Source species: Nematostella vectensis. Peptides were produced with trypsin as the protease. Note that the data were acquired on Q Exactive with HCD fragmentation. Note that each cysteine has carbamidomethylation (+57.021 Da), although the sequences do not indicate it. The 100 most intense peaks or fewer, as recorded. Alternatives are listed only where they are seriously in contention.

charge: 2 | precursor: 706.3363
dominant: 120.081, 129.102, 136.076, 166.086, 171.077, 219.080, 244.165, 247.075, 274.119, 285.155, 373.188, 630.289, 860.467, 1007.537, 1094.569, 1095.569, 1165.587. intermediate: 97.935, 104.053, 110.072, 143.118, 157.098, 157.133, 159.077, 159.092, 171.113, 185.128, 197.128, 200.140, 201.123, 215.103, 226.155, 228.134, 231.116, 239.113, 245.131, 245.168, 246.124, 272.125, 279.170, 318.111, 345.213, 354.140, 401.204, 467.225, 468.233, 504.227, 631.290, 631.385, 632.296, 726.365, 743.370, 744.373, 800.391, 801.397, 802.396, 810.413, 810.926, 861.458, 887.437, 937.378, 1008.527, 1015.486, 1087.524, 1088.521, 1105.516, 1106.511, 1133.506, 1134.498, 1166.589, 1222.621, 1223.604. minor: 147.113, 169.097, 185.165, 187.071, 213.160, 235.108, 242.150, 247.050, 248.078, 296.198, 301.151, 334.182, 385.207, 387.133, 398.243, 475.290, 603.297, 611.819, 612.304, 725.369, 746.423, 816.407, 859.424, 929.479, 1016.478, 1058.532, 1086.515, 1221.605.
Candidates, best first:
1. DMASFNDRPVIF (99%)
Modified residues: none
Formula: C63H94N16O19S
Calculated monoisotopic mass: 1410.6602 Da
Matched intensity: 38%
Bond coverage: 9 of 11
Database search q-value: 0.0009
Peptide ends: one end was not made by the enzyme
Annotation: immonium M at 104.05, immonium F at 120.08, y(1) at 166.09, a(2) at 219.08, b(2) at 247.08, b(2) isotope at 248.08, y(2) at 279.17, b(3) at 318.11, b(4)-H2O at 387.13, y(4) at 475.29, y(5) at 631.39, y(6) at 746.42, y(7) at 860.47, b(8) at 937.38, y(8) at 1007.54, y(9) at 1094.57, y(9) isotope at 1095.57, a(10) at 1105.52, a(10) isotope at 1106.51, b(10) at 1133.51, y(10) at 1165.59, y(10) isotope at 1166.59